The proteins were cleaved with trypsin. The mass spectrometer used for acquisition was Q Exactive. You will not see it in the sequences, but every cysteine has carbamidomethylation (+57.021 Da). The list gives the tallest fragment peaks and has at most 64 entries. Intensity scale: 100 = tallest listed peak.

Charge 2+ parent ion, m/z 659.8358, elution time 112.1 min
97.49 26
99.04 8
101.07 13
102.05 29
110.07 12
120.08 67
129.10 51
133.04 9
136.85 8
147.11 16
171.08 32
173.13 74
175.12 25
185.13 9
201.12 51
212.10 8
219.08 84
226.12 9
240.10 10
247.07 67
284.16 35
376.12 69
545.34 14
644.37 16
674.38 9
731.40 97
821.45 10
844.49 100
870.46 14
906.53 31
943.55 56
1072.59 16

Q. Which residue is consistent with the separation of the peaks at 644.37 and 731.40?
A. Spacing 87.03 -> serine (S), residue mass 87.03.

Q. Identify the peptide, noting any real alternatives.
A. DMEVLSQEIVR
Match confidence: 99%

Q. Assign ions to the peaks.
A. {"844.49": "y(7)", "731.40": "y(6)", "219.08": "a(2)", "173.13": "int(LS-28)", "376.12": "b(3)", "247.07": "b(2)", "943.55": "y(8)", "201.12": "int(LS)", "102.05": "immonium E", "175.12": "y(1)", "1072.59": "y(9)", "644.37": "y(5)", "101.07": "immonium Q"}

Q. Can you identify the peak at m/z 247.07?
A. The peak at m/z 247.07 is b(2): the first 2 residues (DM), charge 1+.

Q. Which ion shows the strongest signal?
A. The peak at m/z 844.49 belongs to y(7), i.e. the last 7 residues (LSQEIVR), charge 1+.